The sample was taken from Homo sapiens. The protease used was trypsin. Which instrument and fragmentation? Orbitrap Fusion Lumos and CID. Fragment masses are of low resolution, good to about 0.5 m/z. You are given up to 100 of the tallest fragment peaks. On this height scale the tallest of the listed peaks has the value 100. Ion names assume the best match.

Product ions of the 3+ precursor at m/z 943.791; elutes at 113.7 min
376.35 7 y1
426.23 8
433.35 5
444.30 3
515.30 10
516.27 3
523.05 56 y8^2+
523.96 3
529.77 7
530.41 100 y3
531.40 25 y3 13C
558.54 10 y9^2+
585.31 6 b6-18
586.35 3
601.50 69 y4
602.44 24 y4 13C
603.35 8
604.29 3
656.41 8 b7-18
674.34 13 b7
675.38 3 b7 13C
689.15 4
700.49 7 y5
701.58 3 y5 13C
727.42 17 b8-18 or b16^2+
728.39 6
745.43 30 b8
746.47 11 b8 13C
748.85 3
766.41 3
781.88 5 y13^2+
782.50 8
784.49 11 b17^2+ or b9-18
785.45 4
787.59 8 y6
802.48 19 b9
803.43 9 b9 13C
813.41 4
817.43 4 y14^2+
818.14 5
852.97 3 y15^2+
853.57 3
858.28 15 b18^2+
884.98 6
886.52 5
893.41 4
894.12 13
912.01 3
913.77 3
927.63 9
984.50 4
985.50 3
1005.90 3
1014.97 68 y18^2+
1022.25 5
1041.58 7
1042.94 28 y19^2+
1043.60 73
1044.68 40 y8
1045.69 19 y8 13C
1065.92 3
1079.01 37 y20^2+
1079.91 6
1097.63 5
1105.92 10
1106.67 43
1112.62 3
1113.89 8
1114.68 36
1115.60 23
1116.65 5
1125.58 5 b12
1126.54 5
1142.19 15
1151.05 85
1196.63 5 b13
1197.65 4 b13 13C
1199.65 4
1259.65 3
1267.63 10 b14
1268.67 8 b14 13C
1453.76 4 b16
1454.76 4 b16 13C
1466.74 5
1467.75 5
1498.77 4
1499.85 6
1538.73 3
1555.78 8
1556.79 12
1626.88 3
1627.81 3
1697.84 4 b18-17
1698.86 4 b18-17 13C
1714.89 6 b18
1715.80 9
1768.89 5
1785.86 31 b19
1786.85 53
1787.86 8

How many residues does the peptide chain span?
It contains 27 residues.

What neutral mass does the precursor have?
Mass (neutral) 2828.351 Da, computed as (m/z − 1.00728) × 3.

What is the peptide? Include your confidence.
TEDSGLAAGPPEAAGENFAPC(cam)SVAPGK(tmt) (near certain)